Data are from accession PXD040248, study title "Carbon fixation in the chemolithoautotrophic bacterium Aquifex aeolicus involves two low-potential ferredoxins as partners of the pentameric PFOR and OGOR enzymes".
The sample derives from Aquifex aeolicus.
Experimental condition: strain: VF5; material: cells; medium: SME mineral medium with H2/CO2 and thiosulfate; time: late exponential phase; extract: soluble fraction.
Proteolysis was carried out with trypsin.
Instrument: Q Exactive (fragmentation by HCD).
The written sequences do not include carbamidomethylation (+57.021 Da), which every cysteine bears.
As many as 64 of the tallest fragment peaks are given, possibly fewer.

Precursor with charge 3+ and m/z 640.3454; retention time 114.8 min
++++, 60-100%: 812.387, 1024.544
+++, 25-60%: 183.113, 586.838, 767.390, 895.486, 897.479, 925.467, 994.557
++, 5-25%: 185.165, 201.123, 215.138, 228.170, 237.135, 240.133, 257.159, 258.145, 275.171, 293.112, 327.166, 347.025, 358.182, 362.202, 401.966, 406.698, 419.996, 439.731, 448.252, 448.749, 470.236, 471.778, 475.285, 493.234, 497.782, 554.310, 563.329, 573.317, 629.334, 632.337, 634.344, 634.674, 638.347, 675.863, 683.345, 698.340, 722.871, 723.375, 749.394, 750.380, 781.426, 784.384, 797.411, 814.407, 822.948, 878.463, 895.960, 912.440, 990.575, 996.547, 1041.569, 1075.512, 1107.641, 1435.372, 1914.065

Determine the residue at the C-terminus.
Lysine, K.

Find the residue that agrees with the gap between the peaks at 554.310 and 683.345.
Difference 129.035, in line with glutamate (E) (residue mass 129.043).

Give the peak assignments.
275.171 is y2+ +QK, 362.202 is y3+ +S, 475.285 is y4+ +L, 638.347 is y5+ +Y, 767.390 is y6+ +E, 895.486 is y7+ +K, 448.252 is y7++, 994.557 is y8+ +V, 497.782 is y8++, 1107.641 is y9+ +I, 781.426 is y13++, 573.317 is y14+++ +R, 358.182 is b3+ +SNR, 554.310 is b5+ +PV, 683.345 is b6+ +E, 812.387 is b7+ +E, 406.698 is b7++, 925.467 is b8+ +I, 1024.544 is b9+ +V, 722.871 is b12++ +KEY, 257.159 is y2-H2O+, 258.145 is y2-NH3+, 878.463 is y7-NH3+, 439.731 is y7-NH3++, 632.337 is b11-H2O++, 814.407 is b14-NH3++, 897.479 is a8+, 996.547 is a9+, 634.344 is prec-H2O+++, 634.674 is prec-NH3+++, 183.113 is LS-H2O internal, 201.123 is LS internal, 228.170 is VK internal, 293.112 is EY internal, 448.749 is y7++ isotope

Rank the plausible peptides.
SNRPVEEIVKEYLSQK - 99%
Probable co-eluting peptide: VHLGVGPTTEEGFYYDVEVEGHK [z=4] - 237.135 is b2+, 470.236 is y4+, 563.329 is b6+, 698.340 is y6+, 797.411 is y7+, 912.440 is y8+